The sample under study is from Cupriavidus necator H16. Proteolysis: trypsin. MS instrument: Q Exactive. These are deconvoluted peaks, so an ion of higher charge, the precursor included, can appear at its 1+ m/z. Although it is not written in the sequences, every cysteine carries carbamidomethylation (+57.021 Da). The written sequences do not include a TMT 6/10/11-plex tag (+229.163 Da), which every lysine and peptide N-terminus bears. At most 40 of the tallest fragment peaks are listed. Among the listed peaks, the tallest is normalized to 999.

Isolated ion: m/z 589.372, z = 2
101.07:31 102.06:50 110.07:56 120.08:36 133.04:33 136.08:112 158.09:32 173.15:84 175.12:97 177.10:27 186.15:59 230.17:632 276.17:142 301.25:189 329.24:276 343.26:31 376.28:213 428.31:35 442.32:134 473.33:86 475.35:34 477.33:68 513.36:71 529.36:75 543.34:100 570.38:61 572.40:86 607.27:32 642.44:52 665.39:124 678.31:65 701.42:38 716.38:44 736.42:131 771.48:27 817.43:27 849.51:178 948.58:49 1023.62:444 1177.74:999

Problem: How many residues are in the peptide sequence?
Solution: It contains 7 residues.

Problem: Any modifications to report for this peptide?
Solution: No, there is none to report.

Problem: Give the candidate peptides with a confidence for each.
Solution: VLAGMTK - 99%

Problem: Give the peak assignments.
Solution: 1177.74: p, 230.17: cleaved tag, 329.24: b1, 376.28: y1, 301.25: a1, 849.51: y6, 442.32: b2, 736.42: y5, 665.39: y4, 513.36: b3, 477.33: y2, 570.38: b4, 701.42: b5

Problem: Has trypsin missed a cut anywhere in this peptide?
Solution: None were missed.

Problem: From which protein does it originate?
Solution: Malonyl CoA-acyl carrier protein transacylase (fabD, Q0K8M0), residues 278 to 284.

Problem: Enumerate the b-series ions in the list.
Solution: b1, b2, b3, b4 and b5.

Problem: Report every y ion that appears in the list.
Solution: y1, y2, y4, y5 and y6.